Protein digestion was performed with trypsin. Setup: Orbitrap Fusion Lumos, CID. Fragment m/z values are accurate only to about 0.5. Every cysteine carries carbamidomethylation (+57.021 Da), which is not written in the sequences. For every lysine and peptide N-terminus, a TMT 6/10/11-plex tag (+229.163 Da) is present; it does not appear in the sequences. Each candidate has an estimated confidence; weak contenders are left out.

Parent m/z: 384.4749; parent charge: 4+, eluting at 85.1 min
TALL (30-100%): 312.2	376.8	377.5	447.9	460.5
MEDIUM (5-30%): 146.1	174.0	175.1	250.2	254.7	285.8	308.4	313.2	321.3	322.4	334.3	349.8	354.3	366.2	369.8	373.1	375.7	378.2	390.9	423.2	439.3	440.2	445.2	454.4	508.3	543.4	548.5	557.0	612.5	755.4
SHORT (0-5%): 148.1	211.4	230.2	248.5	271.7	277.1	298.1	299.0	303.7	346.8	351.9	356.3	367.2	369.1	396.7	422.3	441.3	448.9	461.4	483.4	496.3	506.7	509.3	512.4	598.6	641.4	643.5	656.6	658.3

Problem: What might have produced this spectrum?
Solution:
#1 LRAPLPW[Dioxidation]QHR, highly likely, 90%

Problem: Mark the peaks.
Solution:
175.1 y1 +R
312.2 y2 +H
440.2 y3 +Q
658.3 y4 +W[Dioxidation]
755.4 y5 +P
378.2 y5²⁺
483.4 y7²⁺ +PL
250.2 b2²⁺ +LR
285.8 b3²⁺ +A
334.3 b4²⁺ +P
390.9 b5²⁺ +L
439.3 b6²⁺ +P
548.5 b7²⁺ +W[Dioxidation]
612.5 b8²⁺ +Q
423.2 y3-NH3
441.3 y3 13C

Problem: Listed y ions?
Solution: y1, y2, y3, y4, y5 and y7.